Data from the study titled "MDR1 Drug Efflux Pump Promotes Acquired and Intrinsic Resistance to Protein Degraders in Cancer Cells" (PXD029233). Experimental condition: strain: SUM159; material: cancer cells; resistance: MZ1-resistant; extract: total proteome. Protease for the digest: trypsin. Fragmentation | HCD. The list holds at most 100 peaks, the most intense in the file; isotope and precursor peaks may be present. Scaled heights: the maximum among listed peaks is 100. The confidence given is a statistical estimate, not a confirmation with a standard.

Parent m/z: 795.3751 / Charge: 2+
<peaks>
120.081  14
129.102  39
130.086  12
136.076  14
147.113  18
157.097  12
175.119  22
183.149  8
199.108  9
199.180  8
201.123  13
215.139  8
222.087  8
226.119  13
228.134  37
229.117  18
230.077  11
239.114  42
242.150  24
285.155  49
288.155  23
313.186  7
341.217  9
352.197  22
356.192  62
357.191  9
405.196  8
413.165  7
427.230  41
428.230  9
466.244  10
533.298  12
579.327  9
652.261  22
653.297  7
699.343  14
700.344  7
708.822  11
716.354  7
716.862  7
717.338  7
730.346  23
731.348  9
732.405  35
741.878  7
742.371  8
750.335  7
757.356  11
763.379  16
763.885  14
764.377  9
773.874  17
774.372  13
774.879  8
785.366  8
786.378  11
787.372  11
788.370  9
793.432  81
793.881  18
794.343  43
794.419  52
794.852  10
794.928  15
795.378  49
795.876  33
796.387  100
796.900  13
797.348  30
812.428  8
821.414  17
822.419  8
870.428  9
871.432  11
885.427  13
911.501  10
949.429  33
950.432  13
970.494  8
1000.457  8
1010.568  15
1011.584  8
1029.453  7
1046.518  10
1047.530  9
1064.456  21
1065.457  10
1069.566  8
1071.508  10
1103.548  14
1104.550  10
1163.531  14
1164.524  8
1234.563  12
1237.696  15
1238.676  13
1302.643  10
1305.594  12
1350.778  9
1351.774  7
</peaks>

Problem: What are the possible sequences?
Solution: (carb)-LQAAVDGPM(ox)DKKEE
ID confidence: 0.90

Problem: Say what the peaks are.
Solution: 129.102 -> a1, 157.097 -> b1, 242.150 -> internal-AAV, 285.155 -> b2, 356.192 -> b3, 405.196 -> y3, 427.230 -> b4, 428.230 -> b4 M+1, 533.298 -> y4, 653.297 -> y12 2+, 708.822 -> y13-NH3 2+, 717.338 -> y13 2+, 763.379 -> precursor-CH4SO 2+, 763.885 -> precursor-CH4SO 2+ M+1, 786.378 -> precursor-H2O 2+, 795.378 -> precursor 2+, 795.876 -> precursor 2+ M+1, 885.427 -> y8-CH4SO, 949.429 -> y8, 950.432 -> y8 M+1, 1000.457 -> y9-CH4SO, 1064.456 -> y9, 1065.457 -> y9 M+1, 1163.531 -> y10, 1164.524 -> y10 M+1, 1234.563 -> y11, 1305.594 -> y12

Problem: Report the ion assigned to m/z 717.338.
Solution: The peak at m/z 717.338 belongs to y13 2+, i.e. the last 13 residues (QAAVDGPMDKKEE), charge 2+.

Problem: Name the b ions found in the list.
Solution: b1, b2, b3 and b4.

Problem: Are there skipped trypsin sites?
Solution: 2, after K11 and K12.